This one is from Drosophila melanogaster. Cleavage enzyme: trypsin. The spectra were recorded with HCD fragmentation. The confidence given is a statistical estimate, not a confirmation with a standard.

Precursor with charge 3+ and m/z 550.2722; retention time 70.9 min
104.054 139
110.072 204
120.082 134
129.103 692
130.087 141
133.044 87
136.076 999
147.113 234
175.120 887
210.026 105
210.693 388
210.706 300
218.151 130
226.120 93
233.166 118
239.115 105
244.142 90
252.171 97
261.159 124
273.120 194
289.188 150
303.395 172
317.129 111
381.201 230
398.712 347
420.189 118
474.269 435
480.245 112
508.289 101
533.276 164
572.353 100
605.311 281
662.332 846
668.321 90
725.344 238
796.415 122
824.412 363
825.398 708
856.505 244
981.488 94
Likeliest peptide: [Formyl]-KITHC[Carbamidomethyl]GVYGMGQAAK - likely; or K[Formyl]ITHC[Carbamidomethyl]GVYGMGQAAK - long shot
Observed mass: 1647.795 Da
Annotated peaks for the leading candidate:
Imm-Y 136.076
y7 662.332
y8 825.398
a1 129.103
y5 474.269
b7 824.412
y6 605.311
b6 725.344
y1 147.113
Imm-H 110.072
y3 289.188
y1-NH3 130.087
Imm-M 104.054
y2 218.151
a7 796.415
int C[Carbamidomethyl]GV 317.129
int TH 239.115
b4 508.289
b2-H2O 252.171
y10 981.488
b5 668.321
Imm-C(cam) 133.044